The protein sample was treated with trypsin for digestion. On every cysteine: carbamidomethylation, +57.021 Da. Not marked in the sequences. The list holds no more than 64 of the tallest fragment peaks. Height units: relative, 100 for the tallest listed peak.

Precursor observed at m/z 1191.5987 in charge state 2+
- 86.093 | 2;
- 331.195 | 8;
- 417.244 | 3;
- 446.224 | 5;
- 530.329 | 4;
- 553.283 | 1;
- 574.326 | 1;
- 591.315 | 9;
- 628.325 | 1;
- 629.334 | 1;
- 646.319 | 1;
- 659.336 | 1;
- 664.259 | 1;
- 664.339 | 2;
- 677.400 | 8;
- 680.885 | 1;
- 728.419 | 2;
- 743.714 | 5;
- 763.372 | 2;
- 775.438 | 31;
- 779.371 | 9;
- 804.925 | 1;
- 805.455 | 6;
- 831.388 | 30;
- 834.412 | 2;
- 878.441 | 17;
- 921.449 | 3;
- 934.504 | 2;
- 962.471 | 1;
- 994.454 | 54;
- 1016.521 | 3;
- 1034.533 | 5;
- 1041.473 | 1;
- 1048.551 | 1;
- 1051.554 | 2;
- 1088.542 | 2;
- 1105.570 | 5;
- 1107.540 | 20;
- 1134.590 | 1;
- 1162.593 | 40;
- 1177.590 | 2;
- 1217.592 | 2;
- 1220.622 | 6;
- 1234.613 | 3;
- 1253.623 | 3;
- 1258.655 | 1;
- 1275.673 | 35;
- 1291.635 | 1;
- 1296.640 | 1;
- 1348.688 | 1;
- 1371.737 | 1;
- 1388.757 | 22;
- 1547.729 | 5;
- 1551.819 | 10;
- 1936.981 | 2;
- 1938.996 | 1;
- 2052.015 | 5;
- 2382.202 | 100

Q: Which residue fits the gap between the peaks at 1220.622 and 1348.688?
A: Spacing 128.066 -> glutamine (Q), residue mass 128.059.

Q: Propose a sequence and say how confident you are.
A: {"SIDNPHVASLQIIYGDNVDPSK": "99%"}

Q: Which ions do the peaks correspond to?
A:
331.195,y3
446.224,y4
629.334,b12-H2O 2+
659.336,y6
763.372,b7
804.925,b15 2+
831.388,y8
834.412,b8
921.449,b9
994.454,y9
1016.521,b10-H2O
1034.533,b10
1107.540,y10
1134.590,a11
1162.593,b11
1220.622,y11
1258.655,b12-NH3
1275.673,b12
1348.688,y12
1371.737,b13-NH3
1388.757,b13
1551.819,b14
1936.981,b18
2052.015,b19
2382.202,parent

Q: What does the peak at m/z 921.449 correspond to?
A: The ion b9 accounts for m/z 921.449: the first 9 residues (SIDNPHVAS), charge 1+.

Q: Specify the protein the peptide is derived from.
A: S-adenosylmethionine synthetase (CPM_0006, A0A1N5RYP3), residues 348 to 369.